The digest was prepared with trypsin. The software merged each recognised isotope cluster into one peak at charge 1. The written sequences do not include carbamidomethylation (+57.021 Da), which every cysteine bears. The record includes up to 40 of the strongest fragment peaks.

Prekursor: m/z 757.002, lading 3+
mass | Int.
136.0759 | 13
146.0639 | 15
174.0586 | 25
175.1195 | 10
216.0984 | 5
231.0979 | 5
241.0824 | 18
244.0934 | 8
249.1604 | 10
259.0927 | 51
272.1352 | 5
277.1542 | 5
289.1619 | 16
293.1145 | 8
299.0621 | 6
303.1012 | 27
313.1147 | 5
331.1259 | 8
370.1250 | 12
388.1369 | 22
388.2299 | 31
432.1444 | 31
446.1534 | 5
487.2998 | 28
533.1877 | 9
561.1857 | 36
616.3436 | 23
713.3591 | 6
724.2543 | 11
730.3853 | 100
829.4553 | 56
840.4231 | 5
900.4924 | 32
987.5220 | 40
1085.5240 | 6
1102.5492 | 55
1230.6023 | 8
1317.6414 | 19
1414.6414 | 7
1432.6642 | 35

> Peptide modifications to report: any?
Affirmative: acetylation on the N-terminus.

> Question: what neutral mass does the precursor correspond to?
2267.984 Da; that is (m/z − 1.00728) times 3.

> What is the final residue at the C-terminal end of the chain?
Arginine, symbol R.

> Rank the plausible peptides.
(ac)-MEEEYIDSQDSAVNEVVNR - 0.99

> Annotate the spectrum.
{"136.08": "Imm-Y", "146.06": "a1", "174.06": "b1", "175.12": "y1", "216.10": "int(SQ)", "231.10": "int(EE-CO)", "241.08": "int(EE-H2O)", "244.09": "int(QD)", "249.16": "int(YI-CO)", "259.09": "int(EE)", "272.14": "y2-NH3", "277.15": "int(YI)", "289.16": "y2", "293.11": "int(EY)", "303.10": "b2", "313.11": "int(DSQ-H2O)", "331.13": "int(DSQ)", "370.13": "int(EEE-H2O)", "388.14": "int(EEE)", "388.23": "y3", "432.14": "b3", "446.15": "int(DSQD)", "487.30": "y4", "561.19": "b4", "616.34": "y5", "713.36": "y6-NH3", "724.25": "b5", "730.39": "y6", "829.46": "y7", "900.49": "y8", "987.52": "y9", "1085.52": "y10-NH3", "1102.55": "y10", "1230.60": "y11", "1317.64": "y12", "1432.66": "y13"}